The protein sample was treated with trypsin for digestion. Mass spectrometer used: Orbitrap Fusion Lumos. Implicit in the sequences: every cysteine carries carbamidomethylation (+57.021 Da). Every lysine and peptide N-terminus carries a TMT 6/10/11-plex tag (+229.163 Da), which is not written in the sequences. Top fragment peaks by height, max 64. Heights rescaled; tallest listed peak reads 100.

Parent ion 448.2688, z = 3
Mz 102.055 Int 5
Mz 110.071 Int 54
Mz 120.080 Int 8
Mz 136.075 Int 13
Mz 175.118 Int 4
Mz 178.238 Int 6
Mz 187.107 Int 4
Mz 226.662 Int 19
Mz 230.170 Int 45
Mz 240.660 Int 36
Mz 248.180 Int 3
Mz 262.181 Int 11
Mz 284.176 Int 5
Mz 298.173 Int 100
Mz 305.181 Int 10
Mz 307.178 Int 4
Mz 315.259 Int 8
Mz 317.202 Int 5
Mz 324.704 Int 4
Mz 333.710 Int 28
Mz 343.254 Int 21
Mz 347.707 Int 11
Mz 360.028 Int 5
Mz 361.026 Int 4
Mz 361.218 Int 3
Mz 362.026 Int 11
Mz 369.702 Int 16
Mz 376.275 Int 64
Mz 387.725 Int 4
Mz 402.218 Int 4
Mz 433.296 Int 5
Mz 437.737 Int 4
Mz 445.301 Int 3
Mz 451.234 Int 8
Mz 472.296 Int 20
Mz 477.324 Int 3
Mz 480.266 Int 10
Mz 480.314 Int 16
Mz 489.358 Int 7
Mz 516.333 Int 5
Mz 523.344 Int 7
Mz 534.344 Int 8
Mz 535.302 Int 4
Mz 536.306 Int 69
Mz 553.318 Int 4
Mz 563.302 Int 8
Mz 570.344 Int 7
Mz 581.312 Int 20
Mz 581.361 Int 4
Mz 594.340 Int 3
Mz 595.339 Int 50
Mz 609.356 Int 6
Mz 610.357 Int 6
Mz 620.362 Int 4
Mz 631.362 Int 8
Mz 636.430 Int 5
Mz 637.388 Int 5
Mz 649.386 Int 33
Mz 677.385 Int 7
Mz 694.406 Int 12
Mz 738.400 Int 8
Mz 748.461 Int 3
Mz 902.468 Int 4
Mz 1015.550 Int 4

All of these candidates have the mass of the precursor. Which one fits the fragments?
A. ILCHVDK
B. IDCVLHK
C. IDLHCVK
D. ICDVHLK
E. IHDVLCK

Option E, IHDVLCK. b and y ions that find a matching peak: 2 for A, 2 for B, 2 for C, 3 for D and 11 for E.

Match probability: 0.99
Matched peaks:
  110.071 imm(H)
  230.170 whole tag
  240.660 b2^2
  298.173 b3^2
  315.259 a1
  343.254 b1
  347.707 b4^2
  376.275 y1
  480.314 b2
  536.306 y2
  595.339 b3
  649.386 y3
  694.406 b4
  748.461 y4